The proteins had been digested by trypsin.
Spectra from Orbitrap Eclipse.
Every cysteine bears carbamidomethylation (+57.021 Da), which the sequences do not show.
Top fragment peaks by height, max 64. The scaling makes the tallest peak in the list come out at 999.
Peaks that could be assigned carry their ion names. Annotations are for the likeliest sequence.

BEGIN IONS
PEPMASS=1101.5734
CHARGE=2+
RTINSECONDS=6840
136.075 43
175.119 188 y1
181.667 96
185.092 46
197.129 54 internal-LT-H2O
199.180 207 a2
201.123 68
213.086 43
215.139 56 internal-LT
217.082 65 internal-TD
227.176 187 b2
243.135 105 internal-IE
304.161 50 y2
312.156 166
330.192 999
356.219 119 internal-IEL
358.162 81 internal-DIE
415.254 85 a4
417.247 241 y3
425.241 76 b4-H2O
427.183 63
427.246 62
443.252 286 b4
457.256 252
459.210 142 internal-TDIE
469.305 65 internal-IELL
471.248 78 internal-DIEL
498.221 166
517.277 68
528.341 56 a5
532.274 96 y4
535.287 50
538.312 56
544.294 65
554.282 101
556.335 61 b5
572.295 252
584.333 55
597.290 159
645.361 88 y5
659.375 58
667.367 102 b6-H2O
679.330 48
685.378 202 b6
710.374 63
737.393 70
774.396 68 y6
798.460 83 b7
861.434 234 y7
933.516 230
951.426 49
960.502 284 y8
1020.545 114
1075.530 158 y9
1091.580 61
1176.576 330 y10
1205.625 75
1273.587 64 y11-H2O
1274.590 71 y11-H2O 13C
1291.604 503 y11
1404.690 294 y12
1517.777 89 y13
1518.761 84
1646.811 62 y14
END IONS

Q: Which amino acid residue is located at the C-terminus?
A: Arginine, written R.

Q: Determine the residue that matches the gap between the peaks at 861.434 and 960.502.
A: Peak-to-peak difference 99.068; matches valine (V), residue mass 99.068.

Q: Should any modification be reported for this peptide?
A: The answer is no.

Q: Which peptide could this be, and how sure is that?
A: ILTDIELLDTDVSELDLER (very high)

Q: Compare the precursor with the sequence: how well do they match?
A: Compared with the calculated m/z (1101.5730), the error amounts to +0.4 ppm.